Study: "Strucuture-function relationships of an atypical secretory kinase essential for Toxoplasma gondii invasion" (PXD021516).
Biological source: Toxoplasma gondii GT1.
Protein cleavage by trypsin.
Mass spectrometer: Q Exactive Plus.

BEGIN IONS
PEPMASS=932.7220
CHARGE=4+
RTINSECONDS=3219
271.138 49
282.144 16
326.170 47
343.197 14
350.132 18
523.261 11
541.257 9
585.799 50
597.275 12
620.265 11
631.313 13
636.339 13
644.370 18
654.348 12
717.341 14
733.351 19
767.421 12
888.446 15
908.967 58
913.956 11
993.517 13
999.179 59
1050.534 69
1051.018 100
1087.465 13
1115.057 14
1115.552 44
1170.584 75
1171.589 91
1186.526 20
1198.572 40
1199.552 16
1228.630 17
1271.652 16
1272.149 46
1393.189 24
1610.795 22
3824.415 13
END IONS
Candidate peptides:
* GNVYEGIPLDQSILEPADLRDYVPPHSNIQYSK [0.90]
Mods: none
Explained intensity: 61%
Protein match: Putative peptidase M16, alpha subunit (TGGT1_202680, A0A125YN38)
Position in protein: 103-135
Species: Toxoplasma gondii
Neutral mass: 3726.859 Da
Assigned peaks:
  326.170 y8+++
  1170.584 y10+ +PP
  585.799 y10++
  908.967 y15++
  1050.534 y18++ +PAD
  1115.057 y19++ +E
  1171.589 y20++ +L
  1271.652 y22++ +SI
  1393.189 y24++ +DQ
  999.179 y26+++ +PL
  271.138 b3+ +GNV
  620.265 b6+ +YEG
  733.351 b7+ +I
  1610.795 b15-H2O+
  350.132 int. YEG
  654.348 int. PLDQSI
  1272.149 y22++ 13C